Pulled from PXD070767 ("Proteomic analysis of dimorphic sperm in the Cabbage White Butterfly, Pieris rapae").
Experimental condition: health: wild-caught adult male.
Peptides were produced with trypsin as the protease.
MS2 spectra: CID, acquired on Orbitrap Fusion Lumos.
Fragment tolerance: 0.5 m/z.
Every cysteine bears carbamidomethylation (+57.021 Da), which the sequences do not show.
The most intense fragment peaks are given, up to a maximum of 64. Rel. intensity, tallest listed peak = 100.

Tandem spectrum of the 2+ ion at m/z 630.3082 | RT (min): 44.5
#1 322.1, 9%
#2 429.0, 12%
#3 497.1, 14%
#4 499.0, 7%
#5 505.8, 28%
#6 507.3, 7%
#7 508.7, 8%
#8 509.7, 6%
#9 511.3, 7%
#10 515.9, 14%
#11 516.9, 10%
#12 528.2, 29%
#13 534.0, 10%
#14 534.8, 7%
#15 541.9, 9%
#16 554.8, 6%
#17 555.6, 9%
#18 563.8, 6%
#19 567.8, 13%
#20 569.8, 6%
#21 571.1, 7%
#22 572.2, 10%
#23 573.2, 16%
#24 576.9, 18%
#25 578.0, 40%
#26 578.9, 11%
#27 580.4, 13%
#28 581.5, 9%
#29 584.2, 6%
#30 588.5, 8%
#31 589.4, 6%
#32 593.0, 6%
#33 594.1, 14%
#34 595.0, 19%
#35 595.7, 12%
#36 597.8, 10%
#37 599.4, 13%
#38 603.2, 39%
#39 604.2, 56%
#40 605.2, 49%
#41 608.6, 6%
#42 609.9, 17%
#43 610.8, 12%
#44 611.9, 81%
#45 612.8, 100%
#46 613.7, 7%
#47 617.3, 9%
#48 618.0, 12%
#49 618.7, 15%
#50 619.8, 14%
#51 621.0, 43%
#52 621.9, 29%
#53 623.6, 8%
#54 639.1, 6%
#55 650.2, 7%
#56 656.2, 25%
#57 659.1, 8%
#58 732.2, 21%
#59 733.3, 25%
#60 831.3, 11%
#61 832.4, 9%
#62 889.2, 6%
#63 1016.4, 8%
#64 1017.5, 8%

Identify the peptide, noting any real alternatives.
NEGQVQPANFR, probability 0.99

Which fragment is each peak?
y2 (322.1), y4 (507.3), y5 (604.2), y6 (732.2), y7 (831.3), y9 (1016.4), y9++ (508.7), y10++ (573.2), b4 (429.0), b5 (528.2), b6 (656.2), b5-NH3 (511.3), b6-NH3 (639.1), precursor-H2O++ (621.0)

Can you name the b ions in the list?
b4, b5 and b6.